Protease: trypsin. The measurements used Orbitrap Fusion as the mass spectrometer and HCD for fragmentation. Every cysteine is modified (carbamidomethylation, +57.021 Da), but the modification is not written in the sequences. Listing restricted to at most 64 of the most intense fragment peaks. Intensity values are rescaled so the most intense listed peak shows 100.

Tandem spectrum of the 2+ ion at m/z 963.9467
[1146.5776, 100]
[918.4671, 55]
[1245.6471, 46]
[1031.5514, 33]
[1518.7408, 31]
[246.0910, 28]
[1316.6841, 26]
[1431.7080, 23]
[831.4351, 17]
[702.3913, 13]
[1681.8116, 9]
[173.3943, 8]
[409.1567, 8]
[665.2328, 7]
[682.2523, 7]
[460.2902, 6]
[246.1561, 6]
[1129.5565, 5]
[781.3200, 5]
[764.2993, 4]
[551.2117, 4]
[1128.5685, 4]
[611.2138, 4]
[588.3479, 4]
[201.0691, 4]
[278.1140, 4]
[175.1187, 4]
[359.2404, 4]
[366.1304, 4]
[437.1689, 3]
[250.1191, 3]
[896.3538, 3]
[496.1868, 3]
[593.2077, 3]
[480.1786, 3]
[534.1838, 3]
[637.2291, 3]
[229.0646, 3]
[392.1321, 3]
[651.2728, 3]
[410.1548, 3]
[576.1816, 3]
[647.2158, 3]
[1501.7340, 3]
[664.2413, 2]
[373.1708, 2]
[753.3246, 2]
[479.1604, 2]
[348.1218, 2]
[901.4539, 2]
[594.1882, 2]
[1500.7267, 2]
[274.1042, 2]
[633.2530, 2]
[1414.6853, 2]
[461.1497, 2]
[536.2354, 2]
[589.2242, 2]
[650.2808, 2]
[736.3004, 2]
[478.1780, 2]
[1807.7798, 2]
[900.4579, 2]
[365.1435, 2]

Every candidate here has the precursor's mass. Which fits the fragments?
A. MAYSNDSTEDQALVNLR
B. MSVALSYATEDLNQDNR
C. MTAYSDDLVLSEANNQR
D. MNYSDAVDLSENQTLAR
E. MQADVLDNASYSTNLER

Candidate D: MNYSDAVDLSENQTLAR. The b and y ion matches total 3 for A, 1 for B, 1 for C, 22 for D and 1 for E.

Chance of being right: 98%
Matched peaks: 175.1187 y1 | 229.0646 b2-17 | 246.0910 b2 | 246.1561 y2 | 250.1191 internal-NY-28 | 274.1042 internal-SDA | 278.1140 internal-NY | 348.1218 internal-YSD-18 | 359.2404 y3 | 365.1435 internal-NYS | 366.1304 internal-YSD | 373.1708 internal-SDAV | 392.1321 b3-17 | 409.1567 b3 | 437.1689 internal-YSDA | 460.2902 y4 | 478.1780 b4-18 | 479.1604 b4-17 | 496.1868 b4 | 588.3479 y5 | 593.2077 b5-18 | 594.1882 b5-17 | 611.2138 b5 | 664.2413 b6-18 | 682.2523 b6 | 702.3913 y6 | 753.3246 a7 | 764.2993 b7-17 | 781.3200 b7 | 831.4351 y7 | 896.3538 b8 | 900.4579 y8-18 | 918.4671 y8 | 1031.5514 y9 | 1128.5685 y10-18 | 1129.5565 y10-17 | 1146.5776 y10 | 1245.6471 y11 | 1316.6841 y12 | 1414.6853 y13-17 | 1431.7080 y13 | 1500.7267 y14-18 | 1501.7340 y14-18+i | 1518.7408 y14 | 1681.8116 y15